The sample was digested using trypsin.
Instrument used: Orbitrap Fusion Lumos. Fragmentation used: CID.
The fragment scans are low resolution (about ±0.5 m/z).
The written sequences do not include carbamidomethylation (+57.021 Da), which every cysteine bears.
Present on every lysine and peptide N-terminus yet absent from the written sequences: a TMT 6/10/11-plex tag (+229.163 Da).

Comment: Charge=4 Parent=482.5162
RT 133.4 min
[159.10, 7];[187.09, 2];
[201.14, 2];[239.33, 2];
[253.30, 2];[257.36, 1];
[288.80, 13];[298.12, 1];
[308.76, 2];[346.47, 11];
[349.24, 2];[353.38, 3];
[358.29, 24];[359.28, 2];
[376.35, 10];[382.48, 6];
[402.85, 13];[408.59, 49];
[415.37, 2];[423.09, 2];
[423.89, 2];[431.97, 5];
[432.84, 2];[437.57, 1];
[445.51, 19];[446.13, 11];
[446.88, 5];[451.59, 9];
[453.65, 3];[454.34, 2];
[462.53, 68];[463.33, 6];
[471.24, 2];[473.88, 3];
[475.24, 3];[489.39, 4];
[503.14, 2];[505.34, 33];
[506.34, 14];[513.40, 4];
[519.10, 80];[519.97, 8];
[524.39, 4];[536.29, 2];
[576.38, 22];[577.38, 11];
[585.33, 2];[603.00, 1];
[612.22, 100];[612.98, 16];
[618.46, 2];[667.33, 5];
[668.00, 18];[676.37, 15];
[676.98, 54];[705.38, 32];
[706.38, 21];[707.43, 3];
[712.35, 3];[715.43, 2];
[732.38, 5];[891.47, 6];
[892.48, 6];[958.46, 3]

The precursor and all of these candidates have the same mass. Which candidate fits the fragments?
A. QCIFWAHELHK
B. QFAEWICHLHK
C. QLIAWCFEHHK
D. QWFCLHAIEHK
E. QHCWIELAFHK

Answer B: QFAEWICHLHK. For the b and y ions, the match counts are 11 for A, 21 for B, 8 for C, 8 for D and 7 for E.

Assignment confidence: almost certain
Peak assignments: 159.10 is imm. W, 288.80 is b(3)²⁺, 346.47 is y(6)³⁺, 358.29 is b(1), 376.35 is y(1), 382.48 is y(4)²⁺, 408.59 is y(7)³⁺, 446.13 is b(5)²⁺, 451.59 is y(8)³⁺, 462.53 is y(5)²⁺, 505.34 is b(2), 506.34 is b(2) M+1, 513.40 is y(2), 519.10 is y(6)²⁺, 576.38 is b(3), 577.38 is b(3) M+1, 612.22 is y(7)²⁺, 676.37 is y(8)²⁺, 705.38 is b(4), 891.47 is b(5)